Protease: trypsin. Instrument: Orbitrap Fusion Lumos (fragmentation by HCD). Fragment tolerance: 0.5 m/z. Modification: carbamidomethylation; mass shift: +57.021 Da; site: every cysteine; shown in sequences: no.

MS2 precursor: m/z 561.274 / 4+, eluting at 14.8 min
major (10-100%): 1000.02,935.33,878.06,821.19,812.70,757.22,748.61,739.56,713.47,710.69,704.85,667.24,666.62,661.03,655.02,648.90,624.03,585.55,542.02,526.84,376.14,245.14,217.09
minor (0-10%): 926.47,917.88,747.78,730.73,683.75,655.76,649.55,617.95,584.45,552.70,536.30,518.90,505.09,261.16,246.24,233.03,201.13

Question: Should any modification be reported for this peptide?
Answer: No modifications to list.

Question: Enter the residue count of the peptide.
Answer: Residue count: 19.

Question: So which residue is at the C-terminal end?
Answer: Lysine, i.e. K.

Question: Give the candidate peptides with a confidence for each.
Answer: LMEDLQSEEDKGNHQNKVK, probability 99%

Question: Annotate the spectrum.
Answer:
a2+ 217.09
b2+ 245.14
y13+++ 505.09
y9++ 526.84
y15+++ or b15+++ 585.55
y16+++ or b16+++ 624.03
y11++ 648.90
b17+++ or y17+++ 666.62
y18+++ 710.69
y12++ 713.47
y13++ 757.22
y14++ 821.19
y16++ or b16++ 935.33

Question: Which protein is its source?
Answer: Myosin-4 (unc-54, P02566), residues 1015 to 1033.

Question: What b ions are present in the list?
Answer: b2.